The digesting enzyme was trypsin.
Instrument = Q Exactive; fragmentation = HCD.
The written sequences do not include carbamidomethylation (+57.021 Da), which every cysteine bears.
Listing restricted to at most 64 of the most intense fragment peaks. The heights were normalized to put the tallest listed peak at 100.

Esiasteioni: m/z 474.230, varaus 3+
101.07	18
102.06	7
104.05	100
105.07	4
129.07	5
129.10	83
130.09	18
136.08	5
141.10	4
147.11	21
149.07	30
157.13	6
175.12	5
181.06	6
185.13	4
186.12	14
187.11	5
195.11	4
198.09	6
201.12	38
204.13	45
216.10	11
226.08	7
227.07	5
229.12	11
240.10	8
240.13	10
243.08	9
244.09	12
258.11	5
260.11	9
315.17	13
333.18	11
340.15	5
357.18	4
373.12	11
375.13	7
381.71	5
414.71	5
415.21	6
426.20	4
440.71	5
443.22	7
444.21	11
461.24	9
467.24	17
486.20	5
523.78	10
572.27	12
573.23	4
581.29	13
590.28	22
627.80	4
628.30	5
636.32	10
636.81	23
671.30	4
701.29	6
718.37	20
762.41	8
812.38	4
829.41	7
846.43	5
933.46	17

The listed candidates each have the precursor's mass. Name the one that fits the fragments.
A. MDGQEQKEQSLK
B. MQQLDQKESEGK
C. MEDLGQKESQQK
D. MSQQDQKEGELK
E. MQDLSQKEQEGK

MQDLSQKEQEGK, candidate E. The counts of b and y ions that match are 1 for A, 5 for B, 1 for C, 1 for D and 13 for E.

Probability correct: 99%
Fragment annotation: M immonium 104.05 | y1-H2O 129.10 | y2 204.13 | int. LS 201.12 | y11-NH3 2+ 636.81 | y5 590.28 | y1 147.11 | y6 718.37 | y1-NH3 130.09 | Q immonium 101.07 | y8 933.46 | y8 2+ 467.24 | y2-H2O 186.12 | y3-H2O 315.17 | y10 2+ 581.29 | int. QD 244.09 | y5-H2O 572.27 | int. DL 229.12 | y4-NH3 444.21 | int. SQ 216.10 | y3 333.18 | y11-H2O 2+ 636.32 | y9 2+ 523.78 | b2 260.11 | y4 461.24 | b2-NH3 243.08 | int. EQ-H2O 240.10 | E immonium 102.06 | y4-H2O 443.22 | y7-NH3 829.41 | b3 375.13 | int. SQ-H2O 198.09 | y7-NH3 2+ 415.21 | y7 846.43 | y2-NH3 187.11 | int. EQ 258.11 | y7-H2O 2+ 414.71 | int. QDL 357.18